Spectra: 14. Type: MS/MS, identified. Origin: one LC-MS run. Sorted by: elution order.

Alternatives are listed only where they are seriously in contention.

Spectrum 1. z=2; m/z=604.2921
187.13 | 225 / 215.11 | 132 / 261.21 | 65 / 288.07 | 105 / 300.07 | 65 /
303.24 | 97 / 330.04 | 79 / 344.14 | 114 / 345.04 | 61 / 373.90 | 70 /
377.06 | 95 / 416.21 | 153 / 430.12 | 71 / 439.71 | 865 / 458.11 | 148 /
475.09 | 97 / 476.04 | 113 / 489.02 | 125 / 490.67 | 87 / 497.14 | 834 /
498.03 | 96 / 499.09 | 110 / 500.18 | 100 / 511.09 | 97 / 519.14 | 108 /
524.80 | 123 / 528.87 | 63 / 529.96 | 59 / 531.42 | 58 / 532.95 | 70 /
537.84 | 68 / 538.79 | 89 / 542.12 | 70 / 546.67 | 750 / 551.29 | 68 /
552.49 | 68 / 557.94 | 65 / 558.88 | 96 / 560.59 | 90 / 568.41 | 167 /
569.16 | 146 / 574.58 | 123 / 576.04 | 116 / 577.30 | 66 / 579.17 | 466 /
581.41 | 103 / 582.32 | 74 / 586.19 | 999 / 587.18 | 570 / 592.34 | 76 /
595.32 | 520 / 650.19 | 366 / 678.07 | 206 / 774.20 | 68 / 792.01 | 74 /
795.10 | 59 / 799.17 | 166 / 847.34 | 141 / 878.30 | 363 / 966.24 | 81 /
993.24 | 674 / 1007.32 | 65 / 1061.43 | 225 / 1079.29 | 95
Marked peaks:
303.24: y2
416.21: y3
579.17: y4
650.19: y5
878.30: y6
439.71: y6^2
993.24: y7
497.14: y7^2
546.67: y8^2
215.11: b2
330.04: b3
557.94: b4
792.01: b6
1061.43: b8
774.20: b6-H2O
187.13: a2
595.32: precursor-H2O^2
Putative IDs:
* DVDC(nem)AYLRK (prob. 0.99)
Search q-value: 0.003 | Measured neutral mass: 1206.570 Da

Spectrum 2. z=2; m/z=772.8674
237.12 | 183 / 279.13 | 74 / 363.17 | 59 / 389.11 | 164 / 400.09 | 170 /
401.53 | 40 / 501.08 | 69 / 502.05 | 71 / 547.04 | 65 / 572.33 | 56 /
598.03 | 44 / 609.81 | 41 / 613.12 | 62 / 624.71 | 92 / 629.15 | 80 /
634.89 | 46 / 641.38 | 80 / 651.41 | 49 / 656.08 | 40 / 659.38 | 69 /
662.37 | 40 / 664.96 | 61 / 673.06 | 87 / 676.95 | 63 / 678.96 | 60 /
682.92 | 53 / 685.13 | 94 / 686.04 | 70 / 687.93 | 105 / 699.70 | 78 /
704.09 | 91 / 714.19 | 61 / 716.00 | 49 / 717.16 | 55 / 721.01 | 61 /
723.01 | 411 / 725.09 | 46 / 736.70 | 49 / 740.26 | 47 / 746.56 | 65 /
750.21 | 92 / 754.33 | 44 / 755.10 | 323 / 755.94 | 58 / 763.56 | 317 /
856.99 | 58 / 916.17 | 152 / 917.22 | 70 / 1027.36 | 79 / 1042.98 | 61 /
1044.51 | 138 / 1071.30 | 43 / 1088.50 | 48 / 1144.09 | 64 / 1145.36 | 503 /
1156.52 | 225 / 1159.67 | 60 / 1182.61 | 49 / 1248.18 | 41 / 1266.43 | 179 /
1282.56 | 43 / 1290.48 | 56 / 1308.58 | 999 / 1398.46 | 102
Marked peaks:
389.11: y3
502.05: y4
916.17: y6
1044.51: y7
1145.36: y8
1308.58: y9
723.01: y10^2
237.12: b2
400.09: b3
501.08: b4
629.15: b5
1156.52: b8
1398.46: b10
1027.36: y7-NH3
1290.48: y9-H2O
763.56: precursor-H2O^2
917.22: y6 13C
Putative IDs:
* VHYTQC(nem)WLNQK (prob. 0.99)
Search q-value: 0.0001 | Measured neutral mass: 1543.720 Da

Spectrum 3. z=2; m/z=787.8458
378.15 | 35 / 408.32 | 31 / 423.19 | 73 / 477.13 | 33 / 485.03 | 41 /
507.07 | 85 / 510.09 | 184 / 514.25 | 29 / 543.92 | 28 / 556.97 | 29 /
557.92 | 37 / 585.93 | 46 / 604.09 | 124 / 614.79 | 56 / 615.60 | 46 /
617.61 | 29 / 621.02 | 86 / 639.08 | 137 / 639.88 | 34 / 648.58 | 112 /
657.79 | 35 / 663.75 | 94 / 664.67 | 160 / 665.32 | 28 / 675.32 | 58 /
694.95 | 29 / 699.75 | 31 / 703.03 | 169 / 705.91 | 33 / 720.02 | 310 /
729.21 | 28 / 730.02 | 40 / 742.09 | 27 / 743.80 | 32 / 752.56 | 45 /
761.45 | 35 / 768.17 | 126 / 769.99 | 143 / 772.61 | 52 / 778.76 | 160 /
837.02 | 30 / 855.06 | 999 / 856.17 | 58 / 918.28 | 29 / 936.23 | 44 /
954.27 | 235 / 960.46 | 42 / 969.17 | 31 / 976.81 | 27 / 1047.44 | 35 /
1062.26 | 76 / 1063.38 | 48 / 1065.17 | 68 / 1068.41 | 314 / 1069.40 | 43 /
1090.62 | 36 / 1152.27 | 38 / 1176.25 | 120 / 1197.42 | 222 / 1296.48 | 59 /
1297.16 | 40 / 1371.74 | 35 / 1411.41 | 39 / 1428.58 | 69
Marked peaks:
423.19: y3
510.09: y4
639.08: y5
768.17: y6
855.06: y7
954.27: y8
1068.41: y9
1197.42: y10
1296.48: y11
648.58: y11^2
378.15: b3
507.07: b4
621.02: b5
720.02: b6
1065.17: b9
1152.27: b10
1428.58: b12
604.09: b5-NH3
703.03: b6-NH3
918.28: b8-H2O
778.76: precursor-H2O^2
856.17: y7 13C
1069.40: y9 13C
Putative IDs:
* YDVENVSEESFEK (prob. 0.99)
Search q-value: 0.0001 | Measured neutral mass: 1573.677 Da

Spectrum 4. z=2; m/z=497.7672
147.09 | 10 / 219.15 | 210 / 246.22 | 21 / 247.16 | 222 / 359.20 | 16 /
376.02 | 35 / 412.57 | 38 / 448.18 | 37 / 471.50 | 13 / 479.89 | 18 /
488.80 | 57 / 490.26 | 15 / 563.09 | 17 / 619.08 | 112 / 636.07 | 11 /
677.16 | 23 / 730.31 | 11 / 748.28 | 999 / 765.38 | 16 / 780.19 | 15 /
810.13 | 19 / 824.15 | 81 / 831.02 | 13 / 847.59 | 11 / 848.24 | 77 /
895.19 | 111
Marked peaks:
246.22: y2
619.08: y5
748.28: y6
895.19: y7
448.18: y7^2
247.16: b2
376.02: b3
848.24: b7
219.15: a2
488.80: precursor-H2O^2
Putative IDs:
* VFEEMLVK (prob. 0.99)
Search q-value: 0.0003 | Measured neutral mass: 993.520 Da

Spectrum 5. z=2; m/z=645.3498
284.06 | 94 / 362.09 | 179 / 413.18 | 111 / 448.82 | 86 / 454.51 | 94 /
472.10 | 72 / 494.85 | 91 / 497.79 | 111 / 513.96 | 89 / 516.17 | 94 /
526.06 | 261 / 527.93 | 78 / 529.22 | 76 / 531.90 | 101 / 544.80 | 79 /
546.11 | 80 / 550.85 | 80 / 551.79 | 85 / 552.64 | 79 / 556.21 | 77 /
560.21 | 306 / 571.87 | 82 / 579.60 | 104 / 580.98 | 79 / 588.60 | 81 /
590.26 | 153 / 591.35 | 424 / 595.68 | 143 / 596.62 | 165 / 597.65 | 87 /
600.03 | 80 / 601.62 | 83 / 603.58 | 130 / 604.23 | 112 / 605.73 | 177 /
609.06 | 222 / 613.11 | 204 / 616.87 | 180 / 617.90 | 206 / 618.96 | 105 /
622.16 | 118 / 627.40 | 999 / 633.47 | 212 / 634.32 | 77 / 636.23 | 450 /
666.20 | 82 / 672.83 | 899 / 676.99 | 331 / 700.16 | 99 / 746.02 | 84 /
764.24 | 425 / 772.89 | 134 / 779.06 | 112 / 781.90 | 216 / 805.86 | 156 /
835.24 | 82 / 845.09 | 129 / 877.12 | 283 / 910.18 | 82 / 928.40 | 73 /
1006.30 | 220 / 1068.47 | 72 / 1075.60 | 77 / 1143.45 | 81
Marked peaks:
362.09: y4
590.26: y6
676.99: y7
764.24: y8
877.12: y9
1006.30: y10
560.21: y11^2
616.87: y12^2
284.06: b3
413.18: b4
526.06: b5
613.11: b6
700.16: b7
928.40: b9
1143.45: b12
1068.47: b11-H2O
636.23: precursor-H2O^2
Putative IDs:
* GIIELSSDLSAGK (prob. 0.99)
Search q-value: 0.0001 | Measured neutral mass: 1288.685 Da

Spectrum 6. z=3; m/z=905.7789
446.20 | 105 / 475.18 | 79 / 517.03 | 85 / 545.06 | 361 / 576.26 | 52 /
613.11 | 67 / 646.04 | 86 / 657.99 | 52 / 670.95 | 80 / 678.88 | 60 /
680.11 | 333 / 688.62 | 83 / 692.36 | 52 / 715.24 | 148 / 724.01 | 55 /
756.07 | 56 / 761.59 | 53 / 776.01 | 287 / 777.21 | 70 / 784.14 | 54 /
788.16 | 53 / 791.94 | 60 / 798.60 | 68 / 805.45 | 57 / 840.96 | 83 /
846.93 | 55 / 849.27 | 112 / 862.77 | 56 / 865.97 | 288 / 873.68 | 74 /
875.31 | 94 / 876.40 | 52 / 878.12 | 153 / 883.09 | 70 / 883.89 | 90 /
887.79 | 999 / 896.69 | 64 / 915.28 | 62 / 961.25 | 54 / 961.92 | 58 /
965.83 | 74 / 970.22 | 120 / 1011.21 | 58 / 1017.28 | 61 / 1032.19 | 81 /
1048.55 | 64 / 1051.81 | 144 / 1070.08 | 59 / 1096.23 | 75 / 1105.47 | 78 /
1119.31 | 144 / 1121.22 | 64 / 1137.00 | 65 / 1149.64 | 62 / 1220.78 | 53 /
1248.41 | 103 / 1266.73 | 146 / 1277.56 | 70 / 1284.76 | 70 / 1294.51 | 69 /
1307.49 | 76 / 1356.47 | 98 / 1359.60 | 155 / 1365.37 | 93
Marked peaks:
475.18: y4
576.26: y5
1359.60: y12
680.11: y12^2
1356.47: b12
678.88: b12^2
970.22: b17^2
840.96: b15-H2O^2
Putative IDs:
* NREVVADEDLTNPNMQISLTEAQK (prob. 0.90)
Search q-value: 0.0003 | Measured neutral mass: 2714.315 Da

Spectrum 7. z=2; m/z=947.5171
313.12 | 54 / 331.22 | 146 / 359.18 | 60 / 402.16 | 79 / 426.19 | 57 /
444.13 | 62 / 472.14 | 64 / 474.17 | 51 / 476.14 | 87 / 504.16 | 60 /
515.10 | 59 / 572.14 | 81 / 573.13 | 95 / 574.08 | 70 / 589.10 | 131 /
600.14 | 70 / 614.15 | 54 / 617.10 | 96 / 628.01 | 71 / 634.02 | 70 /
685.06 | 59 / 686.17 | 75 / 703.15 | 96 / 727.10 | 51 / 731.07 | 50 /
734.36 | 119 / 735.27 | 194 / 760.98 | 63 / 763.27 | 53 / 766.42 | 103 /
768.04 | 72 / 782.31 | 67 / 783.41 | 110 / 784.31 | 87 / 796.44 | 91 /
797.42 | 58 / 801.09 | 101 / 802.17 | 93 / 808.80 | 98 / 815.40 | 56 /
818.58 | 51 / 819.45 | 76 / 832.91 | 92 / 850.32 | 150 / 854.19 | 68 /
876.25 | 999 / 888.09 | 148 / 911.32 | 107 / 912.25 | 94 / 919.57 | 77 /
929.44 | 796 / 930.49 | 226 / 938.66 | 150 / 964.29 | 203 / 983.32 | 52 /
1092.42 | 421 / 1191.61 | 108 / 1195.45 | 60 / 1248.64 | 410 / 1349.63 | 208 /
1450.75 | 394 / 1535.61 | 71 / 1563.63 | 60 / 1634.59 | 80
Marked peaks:
359.18: y3
472.14: y4
600.14: y5
763.27: y6
850.32: y7
964.29: y8
1092.42: y9
1191.61: y10
1248.64: y11
1349.63: y12
1450.75: y13
1563.63: y14
782.31: y14^2
832.91: y15^2
331.22: b3
444.13: b4
703.15: b7
1535.61: b14
1634.59: b15
888.09: y16-H2O^2
313.12: b3-H2O
426.19: b4-H2O
686.17: b7-NH3
938.66: precursor-H2O^2
Putative IDs:
* TQTITTGVQNSYQIVLK (prob. 0.99)
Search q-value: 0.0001 | Measured neutral mass: 1893.020 Da

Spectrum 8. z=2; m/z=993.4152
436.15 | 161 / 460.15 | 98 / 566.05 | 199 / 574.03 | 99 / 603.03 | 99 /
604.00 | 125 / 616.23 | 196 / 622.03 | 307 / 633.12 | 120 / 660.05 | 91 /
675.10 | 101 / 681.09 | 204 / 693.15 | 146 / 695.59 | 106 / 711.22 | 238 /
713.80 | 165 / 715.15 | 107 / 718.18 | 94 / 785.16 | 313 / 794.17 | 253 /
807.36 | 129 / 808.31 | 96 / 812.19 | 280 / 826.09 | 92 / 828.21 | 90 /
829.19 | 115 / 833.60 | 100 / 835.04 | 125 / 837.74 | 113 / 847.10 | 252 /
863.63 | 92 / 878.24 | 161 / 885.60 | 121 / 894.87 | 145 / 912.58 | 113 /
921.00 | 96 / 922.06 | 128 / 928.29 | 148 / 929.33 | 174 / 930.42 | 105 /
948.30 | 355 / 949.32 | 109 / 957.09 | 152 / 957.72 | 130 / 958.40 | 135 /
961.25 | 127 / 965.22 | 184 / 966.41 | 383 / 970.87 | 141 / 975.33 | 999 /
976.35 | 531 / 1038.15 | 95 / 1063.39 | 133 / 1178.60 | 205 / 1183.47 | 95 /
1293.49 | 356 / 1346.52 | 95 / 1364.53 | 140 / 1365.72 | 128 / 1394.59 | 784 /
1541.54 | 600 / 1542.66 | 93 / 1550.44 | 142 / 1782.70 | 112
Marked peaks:
436.15: y4
622.03: y5
785.16: y6
948.30: y7
1063.39: y8
1178.60: y9
1293.49: y10
1394.59: y11
1541.54: y12
693.15: b7
1038.15: b10
1364.53: b12
1550.44: b13
1782.70: b15
675.10: b7-H2O
1183.47: b11-H2O
1346.52: b12-H2O
949.32: y7 13C
1365.72: b12 13C
1542.66: y12 13C
Putative IDs:
* GSATQFTDDDYYWTMGK (prob. 0.99)
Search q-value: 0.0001 | Measured neutral mass: 1984.816 Da

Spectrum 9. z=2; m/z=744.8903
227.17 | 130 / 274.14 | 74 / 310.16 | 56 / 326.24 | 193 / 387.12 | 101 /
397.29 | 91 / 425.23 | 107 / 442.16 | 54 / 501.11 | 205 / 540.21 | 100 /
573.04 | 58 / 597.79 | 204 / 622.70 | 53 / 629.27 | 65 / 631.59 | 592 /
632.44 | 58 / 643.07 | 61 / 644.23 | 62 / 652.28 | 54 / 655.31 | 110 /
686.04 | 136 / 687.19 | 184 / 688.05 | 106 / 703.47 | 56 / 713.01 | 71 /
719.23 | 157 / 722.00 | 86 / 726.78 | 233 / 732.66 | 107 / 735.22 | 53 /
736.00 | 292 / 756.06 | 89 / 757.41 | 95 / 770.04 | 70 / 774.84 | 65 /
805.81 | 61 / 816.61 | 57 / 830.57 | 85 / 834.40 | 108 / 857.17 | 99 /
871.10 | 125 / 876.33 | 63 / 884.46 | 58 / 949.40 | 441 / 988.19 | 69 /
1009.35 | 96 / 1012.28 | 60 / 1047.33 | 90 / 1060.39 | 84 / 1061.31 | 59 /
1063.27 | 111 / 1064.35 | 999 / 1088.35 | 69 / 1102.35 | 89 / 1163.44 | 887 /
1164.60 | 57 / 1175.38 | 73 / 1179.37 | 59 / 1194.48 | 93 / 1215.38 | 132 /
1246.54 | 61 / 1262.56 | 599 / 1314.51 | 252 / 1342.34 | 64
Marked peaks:
274.14: y2
387.12: y3
501.11: y4
719.23: y6
834.40: y7
949.40: y8
1064.35: y9
1163.44: y10
1262.56: y11
631.59: y11^2
227.17: b2
326.24: b3
425.23: b4
540.21: b5
655.31: b6
857.17: b8
988.19: b9
1102.35: b10
1215.38: b11
1314.51: b12
1047.33: y9-NH3
397.29: a4
736.00: precursor-H2O^2
1164.60: y10 13C
Putative IDs:
* ILVVDDDSMNLVR (prob. 0.99)
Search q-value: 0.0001 | Measured neutral mass: 1487.766 Da

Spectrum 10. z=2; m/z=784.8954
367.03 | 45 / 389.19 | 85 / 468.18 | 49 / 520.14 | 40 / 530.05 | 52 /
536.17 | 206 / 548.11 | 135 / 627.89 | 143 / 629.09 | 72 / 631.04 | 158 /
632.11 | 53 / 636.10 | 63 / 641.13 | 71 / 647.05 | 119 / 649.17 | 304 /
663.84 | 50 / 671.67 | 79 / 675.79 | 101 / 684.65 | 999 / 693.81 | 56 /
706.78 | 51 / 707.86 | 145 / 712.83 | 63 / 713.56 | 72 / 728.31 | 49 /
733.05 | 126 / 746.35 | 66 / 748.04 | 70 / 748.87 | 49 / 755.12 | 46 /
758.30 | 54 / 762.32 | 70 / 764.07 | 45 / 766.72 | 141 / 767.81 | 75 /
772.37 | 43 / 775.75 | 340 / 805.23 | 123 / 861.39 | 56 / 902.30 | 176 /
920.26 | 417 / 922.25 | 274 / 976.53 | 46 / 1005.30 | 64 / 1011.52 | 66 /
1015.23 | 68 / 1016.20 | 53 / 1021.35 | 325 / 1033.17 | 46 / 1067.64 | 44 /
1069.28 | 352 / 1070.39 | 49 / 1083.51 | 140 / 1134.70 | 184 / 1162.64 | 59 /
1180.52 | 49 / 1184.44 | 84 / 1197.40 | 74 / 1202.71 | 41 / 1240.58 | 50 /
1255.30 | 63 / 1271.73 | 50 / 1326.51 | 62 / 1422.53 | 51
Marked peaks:
389.19: y3
536.17: y4
805.23: y7
1083.51: y9
1197.40: y10
1326.51: y11
663.84: y11^2
764.07: b6
1033.17: b9
468.18: b4-H2O
631.04: b5-H2O
1015.23: b9-H2O
649.17: b5 or y5
902.30: b8-H2O or y8-H2O
920.26: y8 or b8
775.75: precursor-H2O^2
Putative IDs:
* ELENYDGVLFLEK (prob. 0.99)
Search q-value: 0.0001 | Measured neutral mass: 1567.776 Da

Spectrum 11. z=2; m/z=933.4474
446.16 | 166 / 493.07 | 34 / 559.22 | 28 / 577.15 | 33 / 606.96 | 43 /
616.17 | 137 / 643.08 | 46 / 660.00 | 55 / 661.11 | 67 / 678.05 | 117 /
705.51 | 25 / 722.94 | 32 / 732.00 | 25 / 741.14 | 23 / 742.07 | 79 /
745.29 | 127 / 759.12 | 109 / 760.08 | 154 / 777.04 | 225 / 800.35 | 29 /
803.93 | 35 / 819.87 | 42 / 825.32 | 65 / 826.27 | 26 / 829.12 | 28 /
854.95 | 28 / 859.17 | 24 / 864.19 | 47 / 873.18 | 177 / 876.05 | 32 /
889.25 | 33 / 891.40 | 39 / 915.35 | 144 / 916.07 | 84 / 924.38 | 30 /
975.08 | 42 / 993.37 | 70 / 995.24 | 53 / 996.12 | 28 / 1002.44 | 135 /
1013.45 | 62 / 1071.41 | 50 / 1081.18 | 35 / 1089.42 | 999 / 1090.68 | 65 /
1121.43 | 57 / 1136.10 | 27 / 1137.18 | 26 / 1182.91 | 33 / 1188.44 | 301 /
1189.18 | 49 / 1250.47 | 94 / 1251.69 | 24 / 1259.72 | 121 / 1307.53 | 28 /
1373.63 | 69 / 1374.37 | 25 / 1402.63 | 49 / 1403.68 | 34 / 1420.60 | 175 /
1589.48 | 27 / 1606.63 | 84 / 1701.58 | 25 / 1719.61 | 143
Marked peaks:
446.16: y3
559.22: y4
616.17: y5
745.29: y6
873.18: y7
1002.44: y8
1089.42: y9
1188.44: y10
1259.72: y11
1373.63: y12
825.32: y14^2
493.07: b4
606.96: b5
678.05: b6
777.04: b7
864.19: b8
993.37: b9
1121.43: b10
1250.47: b11
1307.53: b12
1420.60: b13
1606.63: b14
1719.61: b15
1071.41: y9-H2O
661.11: b6-NH3
759.12: b7-H2O
760.08: b7-NH3
1402.63: b13-H2O
1589.48: b14-NH3
1701.58: b15-H2O
924.38: precursor-H2O^2
1403.68: b13-H2O 13C
Putative IDs:
* TDFENAVSEQEGLWIK (prob. 0.99)
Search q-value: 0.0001 | Measured neutral mass: 1864.880 Da

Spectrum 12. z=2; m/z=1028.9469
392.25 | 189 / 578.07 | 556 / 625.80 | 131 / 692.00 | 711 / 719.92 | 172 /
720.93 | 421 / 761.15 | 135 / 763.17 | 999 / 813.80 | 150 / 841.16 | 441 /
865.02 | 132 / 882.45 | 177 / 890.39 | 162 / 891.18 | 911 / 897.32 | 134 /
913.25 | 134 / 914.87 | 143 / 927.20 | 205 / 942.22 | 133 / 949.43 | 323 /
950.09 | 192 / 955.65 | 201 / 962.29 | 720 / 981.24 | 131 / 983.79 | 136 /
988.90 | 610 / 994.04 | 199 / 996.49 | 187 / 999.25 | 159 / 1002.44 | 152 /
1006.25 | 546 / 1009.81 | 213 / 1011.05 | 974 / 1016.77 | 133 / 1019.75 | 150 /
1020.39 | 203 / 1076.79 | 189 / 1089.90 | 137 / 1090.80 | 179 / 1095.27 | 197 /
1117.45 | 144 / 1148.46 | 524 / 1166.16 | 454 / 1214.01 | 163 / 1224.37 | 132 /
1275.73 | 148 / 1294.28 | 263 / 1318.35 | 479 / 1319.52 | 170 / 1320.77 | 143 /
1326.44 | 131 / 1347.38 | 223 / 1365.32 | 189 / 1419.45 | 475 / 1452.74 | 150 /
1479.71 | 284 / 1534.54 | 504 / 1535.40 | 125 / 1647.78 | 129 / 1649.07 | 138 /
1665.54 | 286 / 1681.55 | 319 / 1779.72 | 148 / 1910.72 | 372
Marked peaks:
392.25: y3
578.07: y4
692.00: y5
763.17: y6
891.18: y7
962.29: y8
1318.35: y10
1419.45: y11
1534.54: y12
1681.55: y13
841.16: y13^2
1095.27: b8
1166.16: b9
1294.28: b10
1365.32: b11
1665.54: b13
1779.72: b14
1910.72: b15
1347.38: b11-H2O
1019.75: precursor-H2O^2
1319.52: y10 13C
1535.40: y12 13C
Putative IDs:
* EFVFDTC(nem)QAQANWNMK (prob. 0.99)
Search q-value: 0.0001 | Measured neutral mass: 2055.879 Da

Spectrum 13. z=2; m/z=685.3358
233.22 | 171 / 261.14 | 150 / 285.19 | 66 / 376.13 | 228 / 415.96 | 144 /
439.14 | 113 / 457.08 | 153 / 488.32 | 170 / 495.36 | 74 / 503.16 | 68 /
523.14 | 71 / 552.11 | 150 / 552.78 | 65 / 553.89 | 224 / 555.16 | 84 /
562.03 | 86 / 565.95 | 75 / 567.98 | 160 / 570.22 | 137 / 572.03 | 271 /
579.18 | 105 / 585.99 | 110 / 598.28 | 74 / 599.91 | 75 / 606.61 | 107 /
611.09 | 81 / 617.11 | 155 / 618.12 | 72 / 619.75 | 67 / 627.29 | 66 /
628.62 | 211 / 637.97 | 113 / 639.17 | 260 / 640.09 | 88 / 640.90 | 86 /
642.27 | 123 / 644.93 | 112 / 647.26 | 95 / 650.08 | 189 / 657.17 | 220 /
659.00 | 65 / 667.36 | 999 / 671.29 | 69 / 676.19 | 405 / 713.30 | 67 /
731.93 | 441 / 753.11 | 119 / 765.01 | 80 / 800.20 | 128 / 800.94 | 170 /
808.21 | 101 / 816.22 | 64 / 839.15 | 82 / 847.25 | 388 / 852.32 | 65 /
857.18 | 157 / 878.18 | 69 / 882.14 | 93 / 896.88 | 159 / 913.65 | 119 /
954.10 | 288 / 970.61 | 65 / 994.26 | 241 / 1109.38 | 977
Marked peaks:
488.32: y4
617.11: y5
731.93: y6
847.25: y7
994.26: y8
1109.38: y9
555.16: y9^2
628.62: y10^2
261.14: b2
376.13: b3
523.14: b4
637.97: b5
753.11: b6
882.14: b7
619.75: y10-H2O^2
233.22: a2
676.19: precursor-H2O^2
618.12: y5 13C
Putative IDs:
* LFDFDDESILR (prob. 0.99)
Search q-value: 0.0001 | Measured neutral mass: 1368.657 Da

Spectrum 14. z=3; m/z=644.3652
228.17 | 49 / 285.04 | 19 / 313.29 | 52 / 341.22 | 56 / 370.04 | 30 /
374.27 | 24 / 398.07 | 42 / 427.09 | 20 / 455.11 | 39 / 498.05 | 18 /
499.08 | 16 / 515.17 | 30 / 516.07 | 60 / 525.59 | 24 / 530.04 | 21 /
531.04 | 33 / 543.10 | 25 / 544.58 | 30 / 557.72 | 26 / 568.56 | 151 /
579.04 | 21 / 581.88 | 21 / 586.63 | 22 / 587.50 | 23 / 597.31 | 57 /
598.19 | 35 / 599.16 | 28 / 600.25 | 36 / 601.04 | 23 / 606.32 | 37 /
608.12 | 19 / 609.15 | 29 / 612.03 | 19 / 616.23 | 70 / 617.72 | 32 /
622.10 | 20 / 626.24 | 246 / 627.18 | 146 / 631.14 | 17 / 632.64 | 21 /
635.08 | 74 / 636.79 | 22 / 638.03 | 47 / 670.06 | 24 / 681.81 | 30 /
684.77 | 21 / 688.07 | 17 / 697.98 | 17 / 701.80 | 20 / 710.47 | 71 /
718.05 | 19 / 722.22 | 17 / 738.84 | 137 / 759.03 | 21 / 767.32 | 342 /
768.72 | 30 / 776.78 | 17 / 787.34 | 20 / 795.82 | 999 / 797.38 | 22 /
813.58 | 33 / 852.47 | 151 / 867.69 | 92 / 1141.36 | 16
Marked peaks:
681.81: y16^2
710.47: y17^2
738.84: y18^2
852.47: y21^2
568.56: y21^3
626.24: b9
767.32: y19^2 or b20^2
795.82: y20^2 or b21^2
Putative IDs:
* GGLIGGGGGAALGAIIGGIAGHGK (prob. 0.90)
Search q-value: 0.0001 | Measured neutral mass: 1930.074 Da

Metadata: The digesting enzyme was trypsin. Acquired on Orbitrap Fusion Lumos with CID. Expect fragment mass errors of up to 0.5 m/z.